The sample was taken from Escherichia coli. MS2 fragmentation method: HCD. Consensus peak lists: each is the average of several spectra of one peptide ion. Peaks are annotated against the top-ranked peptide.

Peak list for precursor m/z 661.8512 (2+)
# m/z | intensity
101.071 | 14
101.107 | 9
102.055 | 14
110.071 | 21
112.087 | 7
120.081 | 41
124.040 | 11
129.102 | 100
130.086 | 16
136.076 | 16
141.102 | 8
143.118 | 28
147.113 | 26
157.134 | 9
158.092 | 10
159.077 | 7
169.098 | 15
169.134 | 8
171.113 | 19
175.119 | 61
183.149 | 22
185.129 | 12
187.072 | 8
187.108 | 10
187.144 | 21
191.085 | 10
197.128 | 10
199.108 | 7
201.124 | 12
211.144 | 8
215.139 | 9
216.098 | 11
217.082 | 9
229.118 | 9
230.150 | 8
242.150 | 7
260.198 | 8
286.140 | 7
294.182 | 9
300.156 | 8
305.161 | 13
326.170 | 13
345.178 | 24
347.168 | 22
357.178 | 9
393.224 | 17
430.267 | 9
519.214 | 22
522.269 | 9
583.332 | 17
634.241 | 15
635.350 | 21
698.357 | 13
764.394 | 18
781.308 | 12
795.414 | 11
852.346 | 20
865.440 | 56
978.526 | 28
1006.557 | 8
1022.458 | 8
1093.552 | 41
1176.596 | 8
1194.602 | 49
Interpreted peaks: 175.119 [y1], 865.440 [y7], 1194.602 [y10], 120.081 [imm(F)], 1093.552 [y9], 978.526 [y8], 345.178 [b3], 635.350 [y5], 764.394 [y6], 393.224 [y3], 102.055 [imm(E)], 305.161 [y2-NH3], 158.092 [y1-NH3], 522.269 [y4], 101.107 [a1], 1176.596 [y10-H2O], 230.150 [b2], 112.087 [imm(R-NH3)]
Proposed sequence: KTDITELEAFR (prob. 99%)
Mods: none | Elemental formula: C58H95N15O20 | Monoisotopic mass: 1321.6878 Da | Taxon: Escherichia coli